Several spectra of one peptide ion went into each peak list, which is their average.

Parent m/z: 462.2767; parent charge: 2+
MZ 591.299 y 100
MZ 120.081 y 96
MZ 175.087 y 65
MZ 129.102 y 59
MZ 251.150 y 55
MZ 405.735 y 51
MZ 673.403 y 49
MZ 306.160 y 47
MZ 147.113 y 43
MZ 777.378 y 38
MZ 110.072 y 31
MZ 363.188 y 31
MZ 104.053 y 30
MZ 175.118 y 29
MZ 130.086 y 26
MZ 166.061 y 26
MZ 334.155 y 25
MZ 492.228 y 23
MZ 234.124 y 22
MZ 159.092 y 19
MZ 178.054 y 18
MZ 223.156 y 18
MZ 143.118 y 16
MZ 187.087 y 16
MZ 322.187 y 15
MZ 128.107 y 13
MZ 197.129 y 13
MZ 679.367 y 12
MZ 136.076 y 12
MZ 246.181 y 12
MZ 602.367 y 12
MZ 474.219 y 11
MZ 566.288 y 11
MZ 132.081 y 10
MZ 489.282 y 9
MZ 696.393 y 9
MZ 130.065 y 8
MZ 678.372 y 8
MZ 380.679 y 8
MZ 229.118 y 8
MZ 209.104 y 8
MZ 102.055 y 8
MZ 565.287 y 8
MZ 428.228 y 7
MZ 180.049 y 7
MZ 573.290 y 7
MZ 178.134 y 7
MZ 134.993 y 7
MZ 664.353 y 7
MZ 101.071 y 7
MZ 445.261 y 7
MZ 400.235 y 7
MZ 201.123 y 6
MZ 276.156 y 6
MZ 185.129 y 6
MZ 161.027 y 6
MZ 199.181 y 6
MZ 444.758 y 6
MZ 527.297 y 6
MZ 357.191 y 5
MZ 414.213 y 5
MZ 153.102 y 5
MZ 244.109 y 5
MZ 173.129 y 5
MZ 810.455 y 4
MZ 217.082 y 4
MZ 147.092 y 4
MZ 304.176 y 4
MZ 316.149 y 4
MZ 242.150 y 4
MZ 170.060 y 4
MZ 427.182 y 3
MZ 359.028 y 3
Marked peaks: {"y1-H2O": 129.102, "b2": 251.150, "y7^2+": 405.735, "y6": 673.403, "y1": 147.113, "imm H": 110.072, "y1-NH3": 130.086, "imm W": 159.092, "a2": 223.156, "b3": 322.187, "y2": 246.181, "y5": 602.367, "y4": 489.282, "b6": 678.372, "internal-AIGW": 428.228, "internal-IGW": 357.191, "y7": 810.455, "b3-H2O": 304.176, "internal-AIG": 242.150}
Call: LHAIGWVK [secure]
Modified residues: none
Formula: C45H70N12O9
Calculated mass: 922.5389 Da
Protein match: Putative uncharacterized protein YdfE (ydfE, Q47138)
Organism: Escherichia coli

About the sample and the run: The sample was prepared from Escherichia coli. Dissociation method: HCD.